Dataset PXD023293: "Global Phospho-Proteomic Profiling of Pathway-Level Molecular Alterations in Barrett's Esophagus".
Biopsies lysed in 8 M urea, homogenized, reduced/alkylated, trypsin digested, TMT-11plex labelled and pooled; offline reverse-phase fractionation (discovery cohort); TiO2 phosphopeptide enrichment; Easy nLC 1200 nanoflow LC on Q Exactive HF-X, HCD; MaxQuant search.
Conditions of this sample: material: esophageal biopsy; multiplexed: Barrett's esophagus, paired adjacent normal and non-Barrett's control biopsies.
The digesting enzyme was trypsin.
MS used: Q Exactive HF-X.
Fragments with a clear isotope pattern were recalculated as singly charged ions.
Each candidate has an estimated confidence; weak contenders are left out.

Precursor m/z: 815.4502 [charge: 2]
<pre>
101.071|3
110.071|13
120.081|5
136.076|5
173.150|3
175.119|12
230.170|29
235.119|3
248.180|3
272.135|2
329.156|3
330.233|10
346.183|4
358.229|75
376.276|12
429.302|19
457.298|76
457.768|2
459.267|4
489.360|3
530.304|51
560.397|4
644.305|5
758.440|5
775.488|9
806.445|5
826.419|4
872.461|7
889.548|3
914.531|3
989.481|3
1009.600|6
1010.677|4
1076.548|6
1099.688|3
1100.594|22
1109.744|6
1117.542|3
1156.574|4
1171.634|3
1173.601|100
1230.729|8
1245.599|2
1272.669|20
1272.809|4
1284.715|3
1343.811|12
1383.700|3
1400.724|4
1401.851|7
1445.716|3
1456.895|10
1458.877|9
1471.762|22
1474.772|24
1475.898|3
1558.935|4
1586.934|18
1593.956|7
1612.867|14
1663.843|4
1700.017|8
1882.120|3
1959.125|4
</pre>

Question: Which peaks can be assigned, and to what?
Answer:
- 175.119: y1 +R
- 346.183: y3 +GN
- 459.267: y4 +L
- 530.304: y5 +A
- 872.461: y9
- 1076.548: y11 +GF
- 1173.601: y12 +P
- 1272.669: y13 +V
- 358.229: b1 +(+229.16)-Q
- 457.298: b2 +V
- 758.440: b5 +PGF
- 914.531: b7 +GV
- 1100.594: b9 +AD
- 1171.634: b10 +A
- 1284.715: b11 +L
- 272.135: y2-17
- 329.156: y3-17
- 1156.574: y12-17
- 330.233: a1
- 429.302: a2
- 806.445: precursor-18^2
- 101.071: Imm-Q
- 120.081: Imm-F
- 230.170: tag ion

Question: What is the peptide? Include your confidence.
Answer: (+229.16)-QVPGFGVADALGNR (99%)